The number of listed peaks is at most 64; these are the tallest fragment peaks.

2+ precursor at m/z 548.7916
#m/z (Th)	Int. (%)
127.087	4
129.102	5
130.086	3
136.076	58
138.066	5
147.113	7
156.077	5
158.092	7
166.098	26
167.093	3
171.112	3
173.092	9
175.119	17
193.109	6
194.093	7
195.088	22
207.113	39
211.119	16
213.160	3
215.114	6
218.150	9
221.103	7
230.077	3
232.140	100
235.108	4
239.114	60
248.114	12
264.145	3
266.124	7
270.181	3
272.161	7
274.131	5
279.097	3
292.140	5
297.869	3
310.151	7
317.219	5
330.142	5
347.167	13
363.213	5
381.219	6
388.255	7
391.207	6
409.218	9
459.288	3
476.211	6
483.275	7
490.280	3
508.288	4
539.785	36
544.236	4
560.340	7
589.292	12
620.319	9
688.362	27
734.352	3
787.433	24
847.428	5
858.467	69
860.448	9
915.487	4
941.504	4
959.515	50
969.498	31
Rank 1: HTAVVLEDGR [99%]
Modified residues: none | Chemical formula: C46H77N15O16 | Matched intensity: 61% | Neutral mass: 1095.569 Da | Order not shown by the fragments: none
Fragment matches:
232.140: y2
858.467: y8
239.114: b2
959.515: y9
539.785: prec-H2O++
688.362: y6
787.433: y7
175.119: y1
211.119: a2
347.167: y3
589.292: y5
409.218: b4
173.092: TA internal
310.151: b3
158.092: y1-NH3
272.161: TAV internal
221.103: b2-H2O
215.114: y2-NH3
476.211: y4
391.207: b4-H2O
847.428: b8-H2O
292.140: b3-H2O
330.142: y3-NH3
941.504: y9-H2O
508.288: b5
270.181: AVV internal
171.112: AV internal
490.280: b5-H2O
213.160: VL internal

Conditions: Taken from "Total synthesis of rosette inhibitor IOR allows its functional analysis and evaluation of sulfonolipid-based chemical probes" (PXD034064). Protease: trypsin.